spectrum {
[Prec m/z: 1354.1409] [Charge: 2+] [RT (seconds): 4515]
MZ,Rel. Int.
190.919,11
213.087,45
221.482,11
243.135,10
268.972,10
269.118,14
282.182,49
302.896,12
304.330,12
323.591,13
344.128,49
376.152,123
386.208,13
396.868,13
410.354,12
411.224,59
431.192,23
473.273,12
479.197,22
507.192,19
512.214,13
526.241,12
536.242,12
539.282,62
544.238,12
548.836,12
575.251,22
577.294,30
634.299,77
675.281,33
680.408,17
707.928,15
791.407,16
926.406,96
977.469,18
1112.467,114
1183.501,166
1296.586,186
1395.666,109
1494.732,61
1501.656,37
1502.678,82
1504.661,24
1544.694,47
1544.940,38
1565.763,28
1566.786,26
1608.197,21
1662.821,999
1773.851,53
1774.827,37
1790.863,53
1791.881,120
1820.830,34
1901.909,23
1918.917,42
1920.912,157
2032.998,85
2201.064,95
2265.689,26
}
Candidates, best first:
* YPDMPALEQPAVVLAGEYEGEAAMR, confident
Molecular formula: C119H183N29O39S2 | Precursor mass error: +0.1 ppm | Intensity explained: 72% | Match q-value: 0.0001 | Source protein: Uncharacterized protein (TPHV1_80002, A0A0B7GX40) | Observed mass: 2706.267 Da
Explained peaks: y16 (1662.821); y12 (1296.586); y11 (1183.501); b3 (376.152); y10 (1112.467); y13 (1395.666); y8 (926.406); y21 (2201.064); y19 (2032.998); y6 (634.299); internal-PALEQ (539.282); y14 (1494.732); internal-PALE (411.224); y17 (1790.863); y17-NH3 (1773.851); internal-PAL (282.182); internal-PDM (344.128); internal-PD (213.087); b6 (675.281); y15 (1565.763); y18-H2O (1901.909); a4 (479.197); b4 (507.192); internal-PDMPA (512.214); internal-LE (243.135)

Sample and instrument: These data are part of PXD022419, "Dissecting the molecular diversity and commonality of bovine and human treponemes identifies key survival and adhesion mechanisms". Protease for the digest: trypsin. MS/MS acquired on Q Exactive.